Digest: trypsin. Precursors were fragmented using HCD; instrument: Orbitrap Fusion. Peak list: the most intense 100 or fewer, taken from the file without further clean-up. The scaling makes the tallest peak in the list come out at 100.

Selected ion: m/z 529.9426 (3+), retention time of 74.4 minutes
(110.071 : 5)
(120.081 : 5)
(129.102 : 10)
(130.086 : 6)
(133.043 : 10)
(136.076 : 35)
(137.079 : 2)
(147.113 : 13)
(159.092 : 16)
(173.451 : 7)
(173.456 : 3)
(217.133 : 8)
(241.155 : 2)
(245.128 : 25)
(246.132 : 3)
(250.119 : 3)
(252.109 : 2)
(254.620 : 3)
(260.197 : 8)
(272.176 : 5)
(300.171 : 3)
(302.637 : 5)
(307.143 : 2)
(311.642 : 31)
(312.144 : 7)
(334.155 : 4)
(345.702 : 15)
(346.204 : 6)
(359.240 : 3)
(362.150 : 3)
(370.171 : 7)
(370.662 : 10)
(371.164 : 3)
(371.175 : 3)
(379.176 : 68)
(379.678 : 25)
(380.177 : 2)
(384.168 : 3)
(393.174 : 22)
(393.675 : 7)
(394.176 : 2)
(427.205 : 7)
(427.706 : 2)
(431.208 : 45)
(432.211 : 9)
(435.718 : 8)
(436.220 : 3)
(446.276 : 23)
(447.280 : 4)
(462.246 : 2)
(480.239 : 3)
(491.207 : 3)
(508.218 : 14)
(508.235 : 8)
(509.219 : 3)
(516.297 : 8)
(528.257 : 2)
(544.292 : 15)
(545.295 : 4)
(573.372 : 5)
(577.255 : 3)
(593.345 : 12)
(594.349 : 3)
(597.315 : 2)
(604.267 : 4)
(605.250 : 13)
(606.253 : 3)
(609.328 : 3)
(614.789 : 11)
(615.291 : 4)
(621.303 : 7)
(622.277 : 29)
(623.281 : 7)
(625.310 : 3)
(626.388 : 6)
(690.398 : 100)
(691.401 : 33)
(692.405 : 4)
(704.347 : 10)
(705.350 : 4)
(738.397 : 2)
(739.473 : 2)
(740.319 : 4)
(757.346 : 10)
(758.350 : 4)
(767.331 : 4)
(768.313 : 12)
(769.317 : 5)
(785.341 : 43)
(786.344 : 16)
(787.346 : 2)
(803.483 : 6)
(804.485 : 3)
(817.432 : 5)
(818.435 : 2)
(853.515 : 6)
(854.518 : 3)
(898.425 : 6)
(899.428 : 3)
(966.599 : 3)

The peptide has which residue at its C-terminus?
K (lysine).

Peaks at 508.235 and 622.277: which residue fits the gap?
The match is asparagine (N): gap 114.042, residue mass 114.043.

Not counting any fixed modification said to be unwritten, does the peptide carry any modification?
Yes, list carbamidomethylation on C1.

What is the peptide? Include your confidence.
C(+57.02)PLHNYIPFWLK, 99%

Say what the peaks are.
110.07 (imm(H)), 120.08 (imm(F)), 129.10 (y(1)-H2O), 130.09 (y(1)-NH3), 133.04 (a(1)), 136.08 (imm(Y)), 137.08 (imm(Y) isotope), 147.11 (y(1)), 159.09 (imm(W)), 217.13 (int(PF-CO)), 245.13 (int(PF)), 246.13 (int(PF) isotope), 252.11 (int(HN)), 254.62 (b(4)^2+), 260.20 (y(2)), 272.18 (int(WL-CO)), 300.17 (int(WL)), 302.64 (b(5)-H2O^2+), 311.64 (b(5)^2+), 312.14 (b(5)^2+ isotope), 334.16 (int(FW)), 345.70 (y(5)^2+), 346.20 (y(5)^2+ isotope), 384.17 (b(6)-H2O^2+), 393.17 (b(6)^2+), 393.68 (b(6)^2+ isotope), 431.21 (int(PFW)), 432.21 (int(PFW) isotope), 446.28 (y(3)), 447.28 (y(3) isotope), 462.25 (int(PLHN)), 480.24 (a(4)), 508.24 (b(4)), 528.26 (int(LHNY)), 544.29 (int(IPFW)), 545.30 (int(IPFW) isotope), 593.35 (y(4)), 594.35 (y(4) isotope), 604.27 (b(5)-H2O), 605.25 (b(5)-NH3), 606.25 (b(5)-NH3 isotope), 609.33 (y(9)^2+), 622.28 (b(5)), 623.28 (b(5) isotope), 625.31 (int(PLHNY)), 690.40 (y(5)), 691.40 (y(5) isotope), 692.41 (y(5) 2nd isotope), 738.40 (int(PLHNYI)), 757.35 (a(6)), 758.35 (a(6) isotope), 767.33 (b(6)-H2O), 768.31 (b(6)-NH3), 769.32 (b(6)-NH3 isotope), 785.34 (b(6)), 786.34 (b(6) isotope), 787.35 (b(6) 2nd isotope), 803.48 (y(6)), 804.49 (y(6) isotope), 898.43 (b(7)), 899.43 (b(7) isotope)
Probable second peptide in the scan: KVVADLLNLLGGSC(+57.02)K, charge 3, m/z 529.64; its peaks: 307.14 (y(2)), 394.18 (y(3)), 508.22 (y(5)), 621.30 (y(6)), 626.39 (b(6)), 739.47 (b(7)), 853.52 (b(8)), 966.60 (b(9))